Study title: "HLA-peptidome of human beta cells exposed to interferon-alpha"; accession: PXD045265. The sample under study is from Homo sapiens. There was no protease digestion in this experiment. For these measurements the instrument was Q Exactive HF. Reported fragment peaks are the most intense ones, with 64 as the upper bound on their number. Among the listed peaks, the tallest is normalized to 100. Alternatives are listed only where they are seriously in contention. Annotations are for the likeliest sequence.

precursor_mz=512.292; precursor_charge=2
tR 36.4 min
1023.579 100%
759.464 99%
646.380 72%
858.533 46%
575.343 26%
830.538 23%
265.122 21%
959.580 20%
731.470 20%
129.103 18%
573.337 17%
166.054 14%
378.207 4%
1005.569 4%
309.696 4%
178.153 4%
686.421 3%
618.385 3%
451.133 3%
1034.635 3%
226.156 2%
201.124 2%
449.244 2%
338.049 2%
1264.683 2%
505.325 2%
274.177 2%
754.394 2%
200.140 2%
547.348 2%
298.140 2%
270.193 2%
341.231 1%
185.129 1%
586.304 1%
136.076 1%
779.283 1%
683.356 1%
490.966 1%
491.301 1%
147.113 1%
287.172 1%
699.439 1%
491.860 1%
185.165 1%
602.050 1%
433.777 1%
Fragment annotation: {"166.054": "y1 +M[Oxidation]", "265.122": "y2 +V", "378.207": "y3 +L", "449.244": "y4 +A", "586.304": "y5 +H", "683.356": "y6 +P", "754.394": "y7 +A", "270.193": "b2 +IR", "341.231": "b3 +A", "575.343": "b5 +PH", "646.380": "b6 +A", "759.464": "b7 +L", "858.533": "b8 +V", "201.124": "y2-CH4SO", "547.348": "a5", "618.385": "a6", "731.470": "a7", "830.538": "a8", "1023.579": "parent", "185.129": "internal AL"}
Shortlist:
1. IRAPHALVM[Oxidation] - 0.99
Modifications: oxidation on M9 | Molecular formula: C45H78N14O11S | Calculated mass: 1022.5695 Da | Intensity explained: 81% | Backbone bonds with an ion: 7 of 8 | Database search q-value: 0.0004 | Order not fixed by the main ion series: I1-R2